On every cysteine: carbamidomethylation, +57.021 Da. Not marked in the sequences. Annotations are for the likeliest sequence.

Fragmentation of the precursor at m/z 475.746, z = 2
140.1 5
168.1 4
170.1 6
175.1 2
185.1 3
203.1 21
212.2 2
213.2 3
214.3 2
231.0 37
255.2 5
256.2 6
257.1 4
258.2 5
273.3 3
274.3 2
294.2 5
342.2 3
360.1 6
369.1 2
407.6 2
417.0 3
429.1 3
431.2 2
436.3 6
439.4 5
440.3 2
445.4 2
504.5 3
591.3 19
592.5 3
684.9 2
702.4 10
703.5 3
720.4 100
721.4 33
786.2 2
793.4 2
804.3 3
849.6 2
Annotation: 294.2 (y2 +FK) | 591.3 (y5 +SPI) | 720.4 (y6 +E) | 231.0 (b2 +TE) | 360.1 (b3 +E) | 804.3 (b7) | 702.4 (y6-H2O) | 213.2 (b2-H2O) | 342.2 (b3-H2O) | 429.1 (b4-H2O) | 203.1 (a2) | 592.5 (y5+i) | 703.5 (y6-H2O+i) | 721.4 (y6+i)
Peptide call: TEESPIFK (prob. 0.99)
Chemical formula: C43H67N9O15
Calculated monoisotopic mass: 949.4757 Da
Share of listed intensity explained: 74%
Cleavages seen: 4 of 7
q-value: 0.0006
From protein: Replication initiation factor RepA (repA, Q84BM6)
Observed mass: 949.477 Da
Peptide ends: one end was not made by the enzyme
Order not fixed by the main ion series: T1-E2, S4-I6

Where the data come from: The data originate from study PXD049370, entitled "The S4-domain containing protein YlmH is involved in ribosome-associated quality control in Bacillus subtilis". Sample organism: Bacillus subtilis subsp. subtilis str. 168. Experimental condition: strain: 168; material: cells; medium: LB; extract: anti-FLAG affinity pull-down, in-gel tryptic digest. Digestion enzyme: trypsin. Spectra were acquired on Q Exactive Plus. Expect fragment mass errors of up to 0.5 m/z.